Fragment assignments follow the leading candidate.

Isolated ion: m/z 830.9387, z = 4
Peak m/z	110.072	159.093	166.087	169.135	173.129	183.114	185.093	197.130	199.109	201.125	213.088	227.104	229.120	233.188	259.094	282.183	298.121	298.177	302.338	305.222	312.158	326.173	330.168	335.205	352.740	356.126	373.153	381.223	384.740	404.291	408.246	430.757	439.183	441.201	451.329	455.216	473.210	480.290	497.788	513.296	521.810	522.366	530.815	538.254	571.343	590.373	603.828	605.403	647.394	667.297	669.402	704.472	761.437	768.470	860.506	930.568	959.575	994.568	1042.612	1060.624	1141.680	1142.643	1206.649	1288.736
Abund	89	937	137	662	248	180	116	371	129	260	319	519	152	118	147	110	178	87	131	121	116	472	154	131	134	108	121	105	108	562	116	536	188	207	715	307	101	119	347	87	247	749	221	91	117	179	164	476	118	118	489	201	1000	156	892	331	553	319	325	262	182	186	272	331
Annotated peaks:
451.33	y1 +K[TMTpro]
522.37	y2 +A
669.40	y3 +M[Oxidation]
335.21	y3(2+)
768.47	y4 +V
384.74	y4(2+)
994.57	y6 +PE
497.79	y6(2+)
1206.65	y8 +PD
603.83	y8(2+)
404.29	b1 +[TMTpro]-V
590.37	b2 +W
647.39	b3 +G
761.44	b4 +N
860.51	b5 +V
959.58	b6 +V
1060.62	b7 +T
1288.74	b9 +VE
605.40	y3-64
704.47	y4-64
352.74	y4-64(2+)
930.57	y6-64
1042.61	b7-18
1141.68	b8-18
169.14	int. PV-28
173.13	int. VT-28
183.11	int. VT-18
185.09	int. DP-28
197.13	int. PV
199.11	int. EP-28
201.13	int. VT
213.09	int. DP
227.10	int. EP
229.12	int. VE
259.09	int. EE
312.16	int. DPV
326.17	int. PVE
330.17	int. TVE
373.15	int. WAD
441.20	int. DPVE
455.22	int. PVEE
473.21	int. PEVM[Oxidation]
538.25	int. PDPEV
159.09	W immonium
Best candidate: [TMTpro]-VWGNVVTVEWADPVEEPDPEVM[Oxidation]AK[TMTpro] (99%)
PTMs: a TMTpro tag on the N-terminus, oxidation on M22 and a TMTpro tag on K24
Chemical formula: C138[13C]14H232N30[15N]4O46S
Intensity explained: 82%
Backbone bonds with an ion: 14 of 23
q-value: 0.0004
Source protein: Heterogeneous nuclear ribonucleoprotein Q (Hnrnpr, Q8VHM5)
Residues: 316-339
Organism: Mus musculus
Neutral mass: 3319.726 Da

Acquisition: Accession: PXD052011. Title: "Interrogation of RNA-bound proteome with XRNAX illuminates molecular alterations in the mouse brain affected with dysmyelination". Derived from Mus musculus. Recorded for this sample: material: whole brain. The digesting enzyme was trypsin. Spectra were recorded on Q Exactive HF-X using HCD fragmentation.